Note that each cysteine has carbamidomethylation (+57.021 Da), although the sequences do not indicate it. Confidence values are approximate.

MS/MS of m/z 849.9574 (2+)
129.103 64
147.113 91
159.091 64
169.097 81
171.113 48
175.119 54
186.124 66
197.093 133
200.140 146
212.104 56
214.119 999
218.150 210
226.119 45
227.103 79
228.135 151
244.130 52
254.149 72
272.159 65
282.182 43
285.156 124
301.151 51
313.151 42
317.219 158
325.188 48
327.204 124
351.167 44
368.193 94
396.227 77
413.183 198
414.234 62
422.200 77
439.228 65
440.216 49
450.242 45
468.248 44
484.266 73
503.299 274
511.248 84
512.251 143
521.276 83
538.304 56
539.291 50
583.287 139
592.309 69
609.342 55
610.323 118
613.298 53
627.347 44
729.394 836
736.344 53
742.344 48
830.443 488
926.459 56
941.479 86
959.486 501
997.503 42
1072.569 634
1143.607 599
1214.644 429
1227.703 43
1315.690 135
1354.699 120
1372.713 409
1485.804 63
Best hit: VNLGTAALETPEWVAK, 0.99
Modified residues: none
Elemental formula: C77H123N19O24
Calculated monoisotopic mass: 1697.8988 Da
Matched intensity: 84%
Bond coverage: 13 of 15
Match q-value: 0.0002
Observed mass: 1697.900 Da
Order taken from the database: V1-N2, P11-E12
Marked peaks: 129.103 (y1-H2O); 147.113 (y1); 159.091 (imm. W); 171.113 (int(LG)); 186.124 (a2); 197.093 (b2-NH3); 200.140 (y2-H2O); 214.119 (b2); 218.150 (y2); 226.119 (int(TAA-H2O)); 227.103 (int(PE)); 228.135 (int(NL)); 244.130 (int(TAA)); 254.149 (int(LGT-H2O)); 272.159 (int(LGT)); 285.156 (int(NLG)); 301.151 (int(GTAA)); 317.219 (y3); 327.204 (b3); 413.183 (int(PEW)); 468.248 (b5-NH3); 503.299 (y4); 512.251 (int(PEWV)); 538.304 (b6-H2O); 583.287 (int(PEWVA)); 609.342 (b7-H2O); 610.323 (b7-NH3); 627.347 (b7); 729.394 (y6); 830.443 (y7); 941.479 (y8-H2O); 959.486 (y8); 1072.569 (y9); 1143.607 (y10); 1214.644 (y11); 1315.690 (y12); 1354.699 (y13-H2O); 1372.713 (y13); 1485.804 (y14)

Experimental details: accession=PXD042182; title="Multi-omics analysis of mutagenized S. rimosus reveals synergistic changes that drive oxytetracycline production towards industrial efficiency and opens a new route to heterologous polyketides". Organism of origin: Streptomyces rimosus subsp. rimosus. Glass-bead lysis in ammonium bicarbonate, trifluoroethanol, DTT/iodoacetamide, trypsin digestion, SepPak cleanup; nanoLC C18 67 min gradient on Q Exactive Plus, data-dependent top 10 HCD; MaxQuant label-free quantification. Recorded for this sample: material: cells. Digest: trypsin. Fragment peaks have been charge-reduced to 1+ wherever their charge could be determined.